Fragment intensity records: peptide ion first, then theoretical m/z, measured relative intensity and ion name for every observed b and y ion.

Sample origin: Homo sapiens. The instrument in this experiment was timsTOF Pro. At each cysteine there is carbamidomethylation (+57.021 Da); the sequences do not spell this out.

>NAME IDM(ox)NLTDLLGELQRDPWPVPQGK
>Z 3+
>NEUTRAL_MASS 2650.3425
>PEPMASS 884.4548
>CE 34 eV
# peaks
376.15,38(b3) 429.25,100(y4) 490.20,44(b4) 603.28,56(b5) 625.37,37(y6)
704.33,41(b6) 775.41,57(y13^2) 803.92,6(y14^2) 811.45,71(y7) 819.36,30(b7)
872.43,38(b15^2) 908.50,31(y8) 917.00,65(y16^2) 932.44,54(b8) 974.52,72(y17^2)
1014.00,39(b17^2) 1025.04,53(y18^2) 1045.52,21(b9) 1138.61,33(y20^2) 1212.12,31(y21^2)

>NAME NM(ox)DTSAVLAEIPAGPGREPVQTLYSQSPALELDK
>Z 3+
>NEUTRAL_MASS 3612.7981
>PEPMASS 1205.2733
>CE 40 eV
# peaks
478.16,8(b4) 565.19,59(b5) 636.23,20(b6) 735.30,52(b7) 785.44,37(y7)
848.38,26(b8) 919.42,43(b9) 1048.46,57(b10) 1075.53,70(b21^2) 1087.56,47(y10)
1143.09,69(y21^2) 1161.55,100(b11) 1227.14,84(y23^2) 1283.68,43(y24^2)

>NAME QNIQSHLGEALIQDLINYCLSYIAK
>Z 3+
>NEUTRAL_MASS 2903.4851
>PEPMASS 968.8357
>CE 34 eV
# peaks
494.30,30(y4) 539.77,50(b10^2) 581.33,46(y5) 596.31,38(b11^2) 652.85,41(b12^2)
694.41,15(y6) 716.88,30(b13^2) 774.39,74(b14^2) 800.91,39(y13^2) 830.94,100(b15^2)
854.44,22(y7) 878.45,58(b8) 887.48,10(b16^2) 944.50,39(b17^2) 1007.49,37(b9)
1017.51,22(y8) 1026.03,19(b18^2) 1131.55,15(y9) 1244.63,33(y10)

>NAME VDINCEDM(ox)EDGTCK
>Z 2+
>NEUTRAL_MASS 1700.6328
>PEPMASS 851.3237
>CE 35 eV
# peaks
307.14,57(y2) 328.19,49(b3) 408.19,86(y3) 442.23,100(b4) 465.21,84(y4)
580.24,76(y5) 602.26,43(b5) 709.28,58(y6) 731.30,47(b6) 846.33,45(b7)
856.32,27(y7) 971.34,42(y8) 993.37,65(b8) 1100.39,88(y9) 1122.41,32(b9)
1237.43,19(b10) 1260.42,7(y10) 1374.46,35(y11) 1395.50,63(b12)

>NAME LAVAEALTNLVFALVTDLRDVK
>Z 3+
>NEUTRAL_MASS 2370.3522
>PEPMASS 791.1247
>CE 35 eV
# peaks
246.18,45(y2) 284.20,62(b3) 355.23,74(b4) 484.28,44(b5) 517.31,42(y4)
529.81,49(y9^2) 555.31,46(b6) 565.33,85(y10^2) 630.39,49(y5) 638.87,51(y11^2)
668.40,31(b7) 688.40,12(y12^2) 744.94,37(y13^2) 745.42,37(y6) 769.45,5(b8)
801.96,100(y14^2) 846.47,59(y7) 852.49,44(y15^2) 909.03,54(y16^2) 944.55,34(y17^2)
945.54,43(y8) 996.57,5(b10) 1009.07,91(y18^2) 1044.59,83(y19^2) 1058.62,33(y9)
1094.12,30(y20^2) 1129.64,34(y21^2) 1276.73,34(y11)

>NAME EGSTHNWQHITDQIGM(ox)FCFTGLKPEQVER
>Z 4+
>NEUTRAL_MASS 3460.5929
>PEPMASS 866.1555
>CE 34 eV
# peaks
443.24,99(y7^2) 539.23,80(b9^2) 646.29,100(b11^2) 703.81,89(b12^2) 757.38,51(y6)
767.84,51(b13^2) 885.48,20(y7) 907.93,74(y15^2) 964.47,50(y16^2) 1028.50,31(y17^2)
1055.58,30(y9) 1077.45,24(b9) 1086.02,46(y18^2) 1136.54,57(y19^2) 1193.08,59(y20^2)
1666.78,8(y28^2)

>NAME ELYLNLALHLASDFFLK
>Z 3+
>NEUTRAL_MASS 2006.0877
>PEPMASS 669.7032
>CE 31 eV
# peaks
407.27,24(y3) 539.29,100(y9^2) 744.91,48(y13^2) 746.41,57(b6) 882.99,26(y15^2)
1190.66,5(y10)

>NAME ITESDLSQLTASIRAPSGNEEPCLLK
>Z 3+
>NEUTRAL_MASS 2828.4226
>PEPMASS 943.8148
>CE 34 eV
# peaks
431.21,73(b4) 546.24,58(b5) 630.36,43(y5) 659.32,29(b6) 735.87,100(y13^2)
758.40,71(b14^2) 792.41,95(y14^2) 793.92,51(b15^2) 835.93,6(y15^2) 871.45,94(y16^2)
874.42,38(b8) 921.97,92(y17^2) 978.51,28(y18^2) 987.50,46(b9) 1042.54,19(y19^2)
1086.06,24(y20^2) 1100.54,37(b21^2) 1200.12,21(y22^2) 1308.15,51(y24^2) 1314.64,31(y12)

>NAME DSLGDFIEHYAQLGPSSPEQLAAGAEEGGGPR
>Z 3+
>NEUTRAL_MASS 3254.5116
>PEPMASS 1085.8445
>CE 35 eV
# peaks
272.17,20(y2) 329.19,14(y3) 386.21,20(y4) 572.28,30(y6) 688.81,20(b12^2)
719.85,6(y15^2) 763.37,16(y16^2) 772.36,26(y8) 822.39,36(b15^2) 829.38,26(y9)
855.41,13(y18^2) 877.39,18(b8) 883.92,21(y19^2) 900.42,11(y10) 909.42,42(b17^2)
940.46,31(y20^2) 971.45,18(y11) 1004.49,24(y21^2) 1084.54,8(y12) 1086.50,100(b20^2)
1248.55,25(b11) 1376.61,15(b12) 1489.70,3(b13)

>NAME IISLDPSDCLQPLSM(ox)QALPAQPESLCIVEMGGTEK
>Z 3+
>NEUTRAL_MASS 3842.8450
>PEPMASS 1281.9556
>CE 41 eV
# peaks
491.25,40(y5) 542.32,86(b5) 622.29,58(y6) 751.33,60(y7) 775.37,53(y14^2)
850.40,49(y8) 923.44,100(y17^2) 1079.53,49(y20^2) 1123.51,32(y10) 1153.05,81(y21^2)
1242.60,40(b11) 1301.63,50(y24^2) 1539.77,44(b14) 1549.72,42(y14)

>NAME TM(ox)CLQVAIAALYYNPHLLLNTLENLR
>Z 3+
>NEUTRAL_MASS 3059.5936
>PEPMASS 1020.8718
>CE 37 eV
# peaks
409.12,71(b3) 522.21,73(b4) 650.26,38(b5) 668.39,100(y11^2) 749.33,59(b6)
855.47,63(y14^2) 933.45,78(b8) 1064.58,47(y18^2) 1188.61,26(b11) 1270.21,48(y22^2)
1432.83,14(y12)

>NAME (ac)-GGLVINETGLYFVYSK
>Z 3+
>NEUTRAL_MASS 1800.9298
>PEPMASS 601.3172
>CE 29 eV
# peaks
199.11,74(y3^2) 270.14,90(b3) 403.71,100(y6^2) 460.25,69(y7^2) 660.83,96(y11^2)
766.90,36(y13^2) 806.41,63(y6) 883.45,49(b9) 919.49,29(y7)

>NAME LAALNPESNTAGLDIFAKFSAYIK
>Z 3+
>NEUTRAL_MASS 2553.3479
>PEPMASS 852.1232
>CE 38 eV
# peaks
369.25,92(b4) 483.29,59(b5) 581.33,66(y5) 1036.54,76(y19^2) 1074.60,99(y9)
1093.56,100(y20^2) 1252.65,50(b13) 1302.71,24(y11)